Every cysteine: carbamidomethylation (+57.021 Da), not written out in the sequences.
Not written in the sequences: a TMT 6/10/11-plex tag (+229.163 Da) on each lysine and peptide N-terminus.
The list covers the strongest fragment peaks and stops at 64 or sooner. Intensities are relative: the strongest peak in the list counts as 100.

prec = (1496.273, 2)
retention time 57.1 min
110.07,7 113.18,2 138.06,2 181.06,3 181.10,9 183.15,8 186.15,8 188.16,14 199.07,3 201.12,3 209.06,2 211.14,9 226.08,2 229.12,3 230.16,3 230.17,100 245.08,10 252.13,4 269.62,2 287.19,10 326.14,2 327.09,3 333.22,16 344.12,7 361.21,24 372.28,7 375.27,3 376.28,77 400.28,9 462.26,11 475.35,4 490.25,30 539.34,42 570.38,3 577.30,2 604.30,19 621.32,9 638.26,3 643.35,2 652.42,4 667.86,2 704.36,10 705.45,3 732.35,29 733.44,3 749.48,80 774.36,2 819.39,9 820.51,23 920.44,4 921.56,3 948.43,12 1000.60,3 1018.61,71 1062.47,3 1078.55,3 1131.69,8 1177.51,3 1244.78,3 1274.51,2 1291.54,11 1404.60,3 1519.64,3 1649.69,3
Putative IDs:
1. MENQSENNDIDEVIIPTAPLYK (prob. 99%)
Elemental formula: C125[13C]8H213N29[15N]2O44S
Matched intensity: 82%
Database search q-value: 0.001
Taxon: Mus musculus
Observed mass: 2990.531 Da
Stretches of unproven order: N8-D9, I10-D11, E12-V13
Fragment annotation: 230.17 intact tag; 749.48 y4; 376.28 y1; 1018.61 y7; 539.34 y2; 490.25 b2; 732.35 b4; 361.21 b1; 820.51 y5; 604.30 b3; 333.22 a1; 948.43 b6; 462.26 a2; 1291.54 b9; 704.36 a4; 245.08 int DE; 819.39 b5; 211.14 int IP; 183.15 int IP-CO; 1131.69 y8; 344.12 int NND; 652.42 y3; 920.44 a6; 1062.47 b7; 1000.60 y7-H2O; 201.12 int DI-CO; 229.12 int DI; 1519.64 b11; 1244.78 y9; 921.56 y6; 1274.51 b9-NH3

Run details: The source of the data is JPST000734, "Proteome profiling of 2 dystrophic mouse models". Organism(s): Mus musculus. Experimental condition: strain: C57BL/6 background; material: tibialis anterior muscle; health: mixed: healthy and Duchenne muscular dystrophy models; multiplexed genotypes: wild type, mdx, mdx52 (3 mice each); fraction: IEF fraction 10. Proteins were subjected to digestion with trypsin. Instrument: Q Exactive, HCD.